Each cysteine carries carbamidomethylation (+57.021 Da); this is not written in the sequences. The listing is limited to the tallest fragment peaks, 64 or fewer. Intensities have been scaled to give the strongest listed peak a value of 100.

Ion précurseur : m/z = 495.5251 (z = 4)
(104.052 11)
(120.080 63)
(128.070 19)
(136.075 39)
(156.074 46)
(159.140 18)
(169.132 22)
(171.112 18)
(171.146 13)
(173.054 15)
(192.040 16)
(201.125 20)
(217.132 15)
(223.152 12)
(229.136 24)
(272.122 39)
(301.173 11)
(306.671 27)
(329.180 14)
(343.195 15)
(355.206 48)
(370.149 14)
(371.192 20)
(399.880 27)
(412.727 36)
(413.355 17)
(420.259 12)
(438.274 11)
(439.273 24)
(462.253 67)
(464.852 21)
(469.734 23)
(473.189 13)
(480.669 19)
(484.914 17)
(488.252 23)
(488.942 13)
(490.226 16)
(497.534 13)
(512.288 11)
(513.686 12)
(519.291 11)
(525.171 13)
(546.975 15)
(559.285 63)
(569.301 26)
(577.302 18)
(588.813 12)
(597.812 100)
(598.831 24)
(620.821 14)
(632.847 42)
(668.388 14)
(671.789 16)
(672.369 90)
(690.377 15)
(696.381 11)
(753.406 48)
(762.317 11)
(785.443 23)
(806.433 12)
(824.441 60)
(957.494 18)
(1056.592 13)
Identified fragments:
ion	m/z
y3 +AHK	355.206
y6 +PML	696.381
y7 +G	753.406
y8 +A	824.441
y8(2+)	412.727
y9(2+) +V	462.253
y11(2+) +DV	569.301
y12(2+) +G	597.812
b4	438.274
b6 +YA	672.369
b7 +I	785.443
b9 +GD	957.494
b10 +V	1056.592
y12-H2O(2+)	588.813
b4-H2O	420.259
internal GDV	272.122
internal GDVV	371.192
internal PNIYA	559.285
M immonium	104.052
Y immonium	136.075
Interpretation: IPNIYAIGDVVAGPMLAHK (prob. 99%)
Chemical formula: C91H147N23O24S
Monoisotopic mass: 1978.0710 Da
Precursor mass error: +0.1 ppm
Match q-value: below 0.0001
Source protein: Dihydrolipoyl dehydrogenase, mitochondrial (DLD, P09622)
Species: Homo sapiens
Order taken from the database: I1-I4, Y5-A6, P14-L16, A17-K19

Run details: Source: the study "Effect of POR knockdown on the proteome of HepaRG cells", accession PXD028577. Sample origin: Homo sapiens. Proteomic effects of CRISPR/Cas9-mediated POR knockdown in the human hepatic cell line HepaRG were studied. Two independent POR knockdown lines were compared with a vector control line using label-free LC-MS/MS, with three biological replicates each. Conditions of this sample: strain: HepaRG; material: differentiated HepaRG cells; genotype: vector control. Enzyme used for proteolysis: trypsin. The measurements were made on 6550 iFunnel Q-TOF LC/MS.